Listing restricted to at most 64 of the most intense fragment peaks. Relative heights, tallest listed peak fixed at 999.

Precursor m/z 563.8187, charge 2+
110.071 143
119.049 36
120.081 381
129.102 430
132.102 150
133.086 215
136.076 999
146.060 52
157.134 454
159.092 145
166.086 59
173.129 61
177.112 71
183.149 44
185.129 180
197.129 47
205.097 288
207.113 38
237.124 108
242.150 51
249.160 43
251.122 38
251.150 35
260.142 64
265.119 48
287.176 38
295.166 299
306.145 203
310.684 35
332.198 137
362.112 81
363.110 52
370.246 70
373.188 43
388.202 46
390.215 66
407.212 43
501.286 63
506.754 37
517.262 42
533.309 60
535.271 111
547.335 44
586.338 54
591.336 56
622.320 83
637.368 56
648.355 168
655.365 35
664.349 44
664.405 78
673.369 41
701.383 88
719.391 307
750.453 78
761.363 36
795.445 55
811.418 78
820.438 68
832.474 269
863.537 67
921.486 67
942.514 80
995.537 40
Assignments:
132.102,y(1) +L
295.166,y(2) +Y
664.405,y(5) +KQI
795.445,y(6) +M
942.514,y(7) +F
185.129,b(2) +AL
332.198,b(3) +F
591.336,b(5) +MK
719.391,b(6) +Q
832.474,b(7) +I
995.537,b(8) +Y
701.383,b(6)-H2O
157.134,a(2)
242.150,int(QI)
260.142,int(MK)
370.246,int(KQI)
388.202,int(MKQ)
407.212,int(FMK)
501.286,int(MKQI)
533.309,int(KQIY)
535.271,int(FMKQ)
120.081,immonium F
136.076,immonium Y
Call: ALFMKQIYL
Assignment confidence: 0.99
Chemical formula: C55H87N11O12S
Error: -2.5 ppm
Backbone bonds with an ion: 7 of 8
Protein's organism: Homo sapiens
Residues the ladder does not order: A1-L2
Apparently also in the isolation window: KFNPVSFTW (2+), giving y(1) 205.097, y(2) 306.145, b(3) 390.215, b(5) 586.338, b(6) 673.369, b(7) 820.438, b(8) 921.486

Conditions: This sample is of Homo sapiens origin. Experimental condition: clinical group: metastatic ovarian cancer; extract: HLA class I immunopeptidome. Keep in mind that nobody digested this sample with a protease before measuring it. These are HCD spectra acquired on Orbitrap Eclipse.